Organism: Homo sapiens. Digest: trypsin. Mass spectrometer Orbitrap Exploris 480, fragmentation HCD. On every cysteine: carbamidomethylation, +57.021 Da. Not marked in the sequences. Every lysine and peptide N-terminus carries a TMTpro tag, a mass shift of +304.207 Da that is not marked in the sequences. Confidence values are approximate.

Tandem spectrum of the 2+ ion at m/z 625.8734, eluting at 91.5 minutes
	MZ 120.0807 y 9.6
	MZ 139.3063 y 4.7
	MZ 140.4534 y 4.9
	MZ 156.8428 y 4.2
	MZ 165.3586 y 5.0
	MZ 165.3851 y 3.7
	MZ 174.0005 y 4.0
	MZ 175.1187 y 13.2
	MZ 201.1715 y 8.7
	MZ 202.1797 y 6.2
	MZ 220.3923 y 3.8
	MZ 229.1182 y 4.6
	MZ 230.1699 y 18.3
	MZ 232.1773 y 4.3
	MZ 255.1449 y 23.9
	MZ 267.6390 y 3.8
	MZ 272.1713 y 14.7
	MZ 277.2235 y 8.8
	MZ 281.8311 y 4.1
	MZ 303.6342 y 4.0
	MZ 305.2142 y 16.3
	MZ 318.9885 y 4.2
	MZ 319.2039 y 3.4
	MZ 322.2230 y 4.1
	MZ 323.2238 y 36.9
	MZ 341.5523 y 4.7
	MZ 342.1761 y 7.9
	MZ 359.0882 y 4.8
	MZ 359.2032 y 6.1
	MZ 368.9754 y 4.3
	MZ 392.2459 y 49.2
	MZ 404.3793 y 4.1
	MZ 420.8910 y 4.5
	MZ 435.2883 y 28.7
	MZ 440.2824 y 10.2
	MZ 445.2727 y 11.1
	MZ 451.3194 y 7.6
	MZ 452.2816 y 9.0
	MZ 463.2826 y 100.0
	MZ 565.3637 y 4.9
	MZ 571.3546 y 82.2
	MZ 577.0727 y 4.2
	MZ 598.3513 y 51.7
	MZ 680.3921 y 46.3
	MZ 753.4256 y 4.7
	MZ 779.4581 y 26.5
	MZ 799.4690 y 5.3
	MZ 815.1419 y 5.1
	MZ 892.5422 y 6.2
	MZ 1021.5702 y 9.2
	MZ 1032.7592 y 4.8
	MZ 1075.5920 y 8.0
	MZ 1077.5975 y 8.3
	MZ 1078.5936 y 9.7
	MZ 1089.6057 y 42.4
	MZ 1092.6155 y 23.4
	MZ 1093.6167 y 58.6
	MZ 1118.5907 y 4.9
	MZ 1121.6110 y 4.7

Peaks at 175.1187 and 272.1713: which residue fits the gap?
A difference of 97.0526 is observed; it matches proline (P), residue mass 97.0528.

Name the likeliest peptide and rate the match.
1) FLN(deam)VLSPR, probability 99%

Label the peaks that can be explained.
120.0807 -> imm F; 175.1187 -> y1; 255.1449 -> y2-NH3; 272.1713 -> y2; 305.2142 -> cleaved tag; 342.1761 -> y3-NH3; 359.2032 -> y3; 452.2816 -> b1; 565.3637 -> b2; 571.3546 -> y5; 680.3921 -> b3; 779.4581 -> b4; 799.4690 -> y7; 892.5422 -> b5

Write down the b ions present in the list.
b1, b2, b3, b4 and b5.

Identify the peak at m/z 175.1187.
m/z 175.1187 is identified as y1, representing the last residue (R), charge 1+.

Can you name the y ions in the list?
y1, y2, y3, y5 and y7.